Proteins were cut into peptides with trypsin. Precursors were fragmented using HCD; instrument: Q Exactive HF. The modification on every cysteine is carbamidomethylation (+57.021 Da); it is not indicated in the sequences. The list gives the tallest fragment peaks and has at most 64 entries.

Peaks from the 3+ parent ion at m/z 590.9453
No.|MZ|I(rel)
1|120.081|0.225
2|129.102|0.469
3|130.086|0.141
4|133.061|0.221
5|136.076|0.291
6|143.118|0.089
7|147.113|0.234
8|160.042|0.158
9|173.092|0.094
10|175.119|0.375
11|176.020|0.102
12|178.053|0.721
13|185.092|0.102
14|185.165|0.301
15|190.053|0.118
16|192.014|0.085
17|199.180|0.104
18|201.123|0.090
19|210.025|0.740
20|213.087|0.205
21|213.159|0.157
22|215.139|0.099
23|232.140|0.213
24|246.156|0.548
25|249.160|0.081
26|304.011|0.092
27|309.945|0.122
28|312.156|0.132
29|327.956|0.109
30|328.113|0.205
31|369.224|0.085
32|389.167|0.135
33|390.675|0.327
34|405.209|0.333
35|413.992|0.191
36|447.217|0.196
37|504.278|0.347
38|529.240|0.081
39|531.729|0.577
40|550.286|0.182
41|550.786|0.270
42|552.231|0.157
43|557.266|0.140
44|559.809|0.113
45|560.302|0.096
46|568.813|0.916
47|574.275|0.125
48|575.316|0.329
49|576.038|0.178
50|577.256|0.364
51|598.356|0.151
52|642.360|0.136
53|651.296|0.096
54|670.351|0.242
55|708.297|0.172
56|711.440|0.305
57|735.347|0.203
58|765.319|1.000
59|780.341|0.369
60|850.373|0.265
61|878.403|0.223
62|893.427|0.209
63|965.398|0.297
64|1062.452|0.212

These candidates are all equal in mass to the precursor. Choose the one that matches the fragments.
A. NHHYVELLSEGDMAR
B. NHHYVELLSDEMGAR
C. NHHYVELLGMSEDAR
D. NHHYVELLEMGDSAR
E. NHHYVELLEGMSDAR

Choice C, NHHYVELLGMSEDAR. Totals of matched b and y ions: 11 for A, 11 for B, 13 for C, 11 for D and 11 for E.

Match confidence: confident
Peak assignments: 175.119 y(1), 246.156 y(2), 577.256 y(5), 708.297 y(6), 765.319 y(7), 878.403 y(8), 389.167 b(3), 552.231 b(4), 651.296 b(5), 780.341 b(6), 390.675 b(6)^2, 893.427 b(7), 447.217 b(7)^2, 529.240 int HYVE, 136.076 immonium Y